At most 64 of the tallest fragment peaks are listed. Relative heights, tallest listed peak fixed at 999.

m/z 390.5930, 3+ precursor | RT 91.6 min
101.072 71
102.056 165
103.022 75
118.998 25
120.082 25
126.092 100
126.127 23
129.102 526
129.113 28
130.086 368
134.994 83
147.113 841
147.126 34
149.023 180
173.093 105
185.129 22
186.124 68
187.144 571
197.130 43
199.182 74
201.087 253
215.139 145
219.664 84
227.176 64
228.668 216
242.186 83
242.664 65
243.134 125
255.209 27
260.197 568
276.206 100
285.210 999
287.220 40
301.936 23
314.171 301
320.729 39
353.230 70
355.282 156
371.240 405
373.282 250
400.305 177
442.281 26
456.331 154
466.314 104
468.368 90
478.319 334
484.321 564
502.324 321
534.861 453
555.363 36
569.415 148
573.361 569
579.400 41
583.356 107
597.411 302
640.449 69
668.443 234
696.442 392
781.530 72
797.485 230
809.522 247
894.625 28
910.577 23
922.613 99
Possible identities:
1. TLRLLAEILK | secure
PTMs: none
Molecular formula: C54H100N14O14
Theoretical neutral mass: 1168.7543 Da
Share of listed intensity explained: 71%
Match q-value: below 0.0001
Source protein: Leucine-rich PPR motif-containing protein, mitochondrial (Lrpprc, Q6PB66)
Protein's organism: Mus musculus
Precursor neutral mass: 1168.757 Da
Annotation: {"imm(E)": 102.056, "y1-H2O": 129.102, "imm(R)": 129.113, "y1-NH3": 130.086, "y1": 147.113, "internal-AE-CO": 173.093, "internal-LA": 185.129, "b3++": 186.124, "y3++": 187.144, "b2-H2O": 197.130, "internal-LL-CO": 199.182, "internal-AE": 201.087, "b2": 215.139, "internal-LL": 227.176, "y2-H2O": 242.186, "b4++": 242.664, "internal-EI": 243.134, "y2": 260.197, "internal-LAE": 314.171, "b3-H2O": 353.230, "b3": 371.240, "y3": 373.282, "a4": 456.331, "b4-H2O": 466.314, "y8++": 478.319, "b4": 484.321, "y4": 502.324, "y9++": 534.861, "a5": 569.415, "y5": 573.361, "b5-H2O": 579.400, "b5": 597.411, "a6": 640.449, "b6": 668.443, "b7": 797.485, "b8": 910.577}

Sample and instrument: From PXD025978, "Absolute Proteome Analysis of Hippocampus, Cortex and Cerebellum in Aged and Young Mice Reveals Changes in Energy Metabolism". Organism: Mus musculus. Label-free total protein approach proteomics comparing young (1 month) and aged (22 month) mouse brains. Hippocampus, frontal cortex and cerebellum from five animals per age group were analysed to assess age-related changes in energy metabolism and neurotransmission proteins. The sample: strain: C57BL/10J; extract: SDS lysate, MED FASP LysC and trypsin digest. Protein digestion was performed with trypsin. Precursors were fragmented using HCD; instrument: Q Exactive HF.